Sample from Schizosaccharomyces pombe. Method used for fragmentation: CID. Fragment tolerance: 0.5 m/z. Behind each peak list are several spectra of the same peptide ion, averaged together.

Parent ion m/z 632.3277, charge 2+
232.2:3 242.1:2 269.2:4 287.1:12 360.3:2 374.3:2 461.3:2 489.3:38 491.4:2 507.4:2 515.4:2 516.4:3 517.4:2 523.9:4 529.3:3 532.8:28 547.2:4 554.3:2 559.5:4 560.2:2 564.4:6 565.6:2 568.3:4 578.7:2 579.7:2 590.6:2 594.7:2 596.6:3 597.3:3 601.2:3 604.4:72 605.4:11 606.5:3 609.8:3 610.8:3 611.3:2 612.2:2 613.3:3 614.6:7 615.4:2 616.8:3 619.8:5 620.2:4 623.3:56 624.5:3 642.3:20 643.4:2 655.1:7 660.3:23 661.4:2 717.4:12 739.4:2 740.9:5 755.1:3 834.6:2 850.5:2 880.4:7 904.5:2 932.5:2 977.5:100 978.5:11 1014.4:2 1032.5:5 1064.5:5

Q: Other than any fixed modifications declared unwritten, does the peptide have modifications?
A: No modification to report.

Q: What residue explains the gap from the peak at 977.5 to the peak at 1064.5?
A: The observed gap, 87.0, agrees with the residue mass of serine (S), 87.0.

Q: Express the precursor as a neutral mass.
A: Computed: 1262.641 Da. Method: (m/z − 1.00728) × 2.

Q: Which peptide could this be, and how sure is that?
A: GAASPYLPFGAGR (0.99)

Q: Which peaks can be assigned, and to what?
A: 232.2: y2, 360.3: y4, 604.4: y6, 717.4: y7, 880.4: y8, 977.5: y9, 1064.5: y10, 532.8: y10²⁺, 568.3: y11²⁺, 287.1: b4, 547.2: b6, 660.3: b7, 904.5: b9, 1032.5: b11, 269.2: b4-H2O, 529.3: b6-H2O, 642.3: b7-H2O, 1014.4: b11-H2O, 489.3: y9²⁺ or y5-H2O, 623.3: parent-H2O²⁺, 605.4: y6 isotope, 643.4: b7-H2O isotope, 661.4: b7 isotope, 978.5: y9 isotope

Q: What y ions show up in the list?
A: y2, y4, y6, y7, y8, y9, y10 and y11.

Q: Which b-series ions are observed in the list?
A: b4, b6, b7, b9 and b11.